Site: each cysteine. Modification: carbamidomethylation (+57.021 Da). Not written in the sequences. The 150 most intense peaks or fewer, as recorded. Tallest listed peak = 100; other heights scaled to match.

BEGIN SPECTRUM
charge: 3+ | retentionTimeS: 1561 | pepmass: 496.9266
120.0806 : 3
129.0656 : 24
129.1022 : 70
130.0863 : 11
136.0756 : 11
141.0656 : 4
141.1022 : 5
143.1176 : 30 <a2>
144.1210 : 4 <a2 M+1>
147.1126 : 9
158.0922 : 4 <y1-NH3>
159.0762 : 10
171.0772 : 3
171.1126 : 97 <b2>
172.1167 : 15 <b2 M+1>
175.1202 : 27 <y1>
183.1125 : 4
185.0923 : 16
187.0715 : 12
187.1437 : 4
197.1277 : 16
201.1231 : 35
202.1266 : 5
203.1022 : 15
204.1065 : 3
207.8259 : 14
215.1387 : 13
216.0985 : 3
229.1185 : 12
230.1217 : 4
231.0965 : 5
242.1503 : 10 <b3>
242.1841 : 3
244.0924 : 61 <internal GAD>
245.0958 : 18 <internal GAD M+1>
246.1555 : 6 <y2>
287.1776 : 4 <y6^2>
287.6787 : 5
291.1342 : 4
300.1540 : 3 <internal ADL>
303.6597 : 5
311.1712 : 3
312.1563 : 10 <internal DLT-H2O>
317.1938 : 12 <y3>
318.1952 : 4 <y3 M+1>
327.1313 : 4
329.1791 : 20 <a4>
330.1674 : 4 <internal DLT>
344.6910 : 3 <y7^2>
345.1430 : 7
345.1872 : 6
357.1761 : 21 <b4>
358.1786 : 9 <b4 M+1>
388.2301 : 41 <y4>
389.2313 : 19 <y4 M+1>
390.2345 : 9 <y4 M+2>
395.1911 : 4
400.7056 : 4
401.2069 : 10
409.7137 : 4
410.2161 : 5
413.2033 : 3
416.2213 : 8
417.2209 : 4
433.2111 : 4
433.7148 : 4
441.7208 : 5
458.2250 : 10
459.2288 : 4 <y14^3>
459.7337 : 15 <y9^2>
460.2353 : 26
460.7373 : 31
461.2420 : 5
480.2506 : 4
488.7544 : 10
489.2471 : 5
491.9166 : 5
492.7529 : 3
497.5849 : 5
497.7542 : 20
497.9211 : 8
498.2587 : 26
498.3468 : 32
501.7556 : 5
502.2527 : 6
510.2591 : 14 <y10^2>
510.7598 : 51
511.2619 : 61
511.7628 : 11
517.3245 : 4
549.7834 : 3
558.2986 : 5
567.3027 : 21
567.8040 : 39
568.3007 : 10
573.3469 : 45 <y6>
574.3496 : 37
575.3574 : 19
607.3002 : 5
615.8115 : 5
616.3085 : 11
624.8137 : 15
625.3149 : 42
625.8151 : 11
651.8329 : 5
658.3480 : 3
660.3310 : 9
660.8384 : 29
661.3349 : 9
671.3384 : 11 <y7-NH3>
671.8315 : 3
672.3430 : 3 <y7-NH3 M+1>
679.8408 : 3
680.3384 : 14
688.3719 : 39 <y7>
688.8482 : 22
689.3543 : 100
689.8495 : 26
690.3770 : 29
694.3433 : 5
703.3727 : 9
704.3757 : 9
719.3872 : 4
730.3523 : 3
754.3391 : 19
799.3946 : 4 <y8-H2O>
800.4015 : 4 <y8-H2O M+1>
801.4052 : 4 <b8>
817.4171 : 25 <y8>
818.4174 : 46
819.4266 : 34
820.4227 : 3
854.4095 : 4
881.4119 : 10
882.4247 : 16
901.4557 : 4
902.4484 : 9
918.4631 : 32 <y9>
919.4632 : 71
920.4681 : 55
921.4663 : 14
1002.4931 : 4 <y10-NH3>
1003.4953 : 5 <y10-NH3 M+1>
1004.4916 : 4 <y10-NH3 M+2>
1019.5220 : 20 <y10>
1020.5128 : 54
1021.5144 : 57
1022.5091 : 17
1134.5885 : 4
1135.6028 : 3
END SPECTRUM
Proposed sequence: LGADLTTEDGKAAAR
Chance of being right: 99%
Modified residues: none
Formula: C61H105N19O24
Monoisotopic mass: 1487.7580 Da
Error: -0.0 ppm
Observed mass: 1487.758 Da
Order not shown by the fragments: G10-K11

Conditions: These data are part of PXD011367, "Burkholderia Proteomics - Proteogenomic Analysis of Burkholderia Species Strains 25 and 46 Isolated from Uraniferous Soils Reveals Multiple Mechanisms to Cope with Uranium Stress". The origin of the sample is Burkholderia sp. H5.7(2011). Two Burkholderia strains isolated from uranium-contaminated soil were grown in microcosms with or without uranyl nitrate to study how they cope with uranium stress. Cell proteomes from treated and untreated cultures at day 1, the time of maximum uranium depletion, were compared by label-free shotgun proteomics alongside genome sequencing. Sample details: strain: SRS-46; genome: SAMN08567954; material: cells; treatment: uranyl nitrate; dose: 1000 µM uranium; time: 1 day; medium: 4 M medium with 0.04% yeast extract. Cleaved with trypsin. The experiment used Q Exactive as its mass spectrometer.